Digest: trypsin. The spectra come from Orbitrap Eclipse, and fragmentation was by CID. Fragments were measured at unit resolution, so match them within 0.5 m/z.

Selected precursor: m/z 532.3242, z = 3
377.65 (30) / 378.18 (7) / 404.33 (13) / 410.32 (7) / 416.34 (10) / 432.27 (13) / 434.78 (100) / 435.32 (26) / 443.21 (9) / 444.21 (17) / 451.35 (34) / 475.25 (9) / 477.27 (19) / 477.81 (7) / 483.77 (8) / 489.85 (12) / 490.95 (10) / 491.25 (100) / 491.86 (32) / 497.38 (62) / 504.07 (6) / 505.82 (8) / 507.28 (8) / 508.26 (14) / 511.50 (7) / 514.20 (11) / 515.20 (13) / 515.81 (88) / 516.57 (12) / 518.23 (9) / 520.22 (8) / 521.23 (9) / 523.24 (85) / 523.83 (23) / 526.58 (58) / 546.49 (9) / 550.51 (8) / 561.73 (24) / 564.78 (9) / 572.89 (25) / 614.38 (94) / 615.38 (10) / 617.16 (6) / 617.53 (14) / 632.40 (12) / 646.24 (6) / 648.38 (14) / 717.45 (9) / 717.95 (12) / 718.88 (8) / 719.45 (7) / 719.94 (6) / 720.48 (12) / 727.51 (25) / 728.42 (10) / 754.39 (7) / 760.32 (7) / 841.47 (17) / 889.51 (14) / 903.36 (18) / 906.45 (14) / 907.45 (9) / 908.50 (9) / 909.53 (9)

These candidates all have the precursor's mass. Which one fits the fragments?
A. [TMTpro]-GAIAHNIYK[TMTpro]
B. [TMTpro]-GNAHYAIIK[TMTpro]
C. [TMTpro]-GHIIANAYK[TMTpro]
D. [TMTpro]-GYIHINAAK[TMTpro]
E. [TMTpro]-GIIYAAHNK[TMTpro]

A. The b and y ions that match come to 12 for A, 5 for B, 7 for C, 4 for D and 6 for E.

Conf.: 99%
Peaks accounted for: 377.65: b5++, 434.78: b6++, 451.35: y1, 489.85: y5++, 491.25: b7++, 526.58: precursor-H2O+++, 572.89: b8++, 614.38: y2, 615.38: y2 M+1, 617.53: y8++ or b4, 727.51: y3, 728.42: y3 M+1, 754.39: b5, 841.47: y4